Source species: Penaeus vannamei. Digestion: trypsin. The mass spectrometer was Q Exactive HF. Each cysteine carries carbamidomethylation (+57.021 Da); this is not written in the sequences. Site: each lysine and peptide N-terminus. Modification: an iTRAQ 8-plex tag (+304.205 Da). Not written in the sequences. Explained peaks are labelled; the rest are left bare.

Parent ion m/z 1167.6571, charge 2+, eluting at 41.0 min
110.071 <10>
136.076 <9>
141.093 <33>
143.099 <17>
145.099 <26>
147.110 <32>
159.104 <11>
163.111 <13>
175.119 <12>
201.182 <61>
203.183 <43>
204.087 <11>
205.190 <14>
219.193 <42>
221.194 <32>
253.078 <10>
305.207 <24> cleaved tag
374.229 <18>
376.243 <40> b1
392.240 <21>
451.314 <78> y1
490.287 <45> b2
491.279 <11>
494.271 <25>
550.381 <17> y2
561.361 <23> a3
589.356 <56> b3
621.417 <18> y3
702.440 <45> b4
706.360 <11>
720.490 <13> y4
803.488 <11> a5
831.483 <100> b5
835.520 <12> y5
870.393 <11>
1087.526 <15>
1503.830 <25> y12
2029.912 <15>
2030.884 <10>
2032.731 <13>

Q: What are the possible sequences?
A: ANVLEPQGTLGDDVAVK - near certain, 99%

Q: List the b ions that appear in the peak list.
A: b1, b2, b3, b4 and b5.

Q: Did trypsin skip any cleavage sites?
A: Missed cleavages: none.

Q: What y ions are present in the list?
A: y1, y2, y3, y4, y5 and y12.

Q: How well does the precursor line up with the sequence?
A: The m/z calculates to 1167.6599, so the error is -2.4 ppm.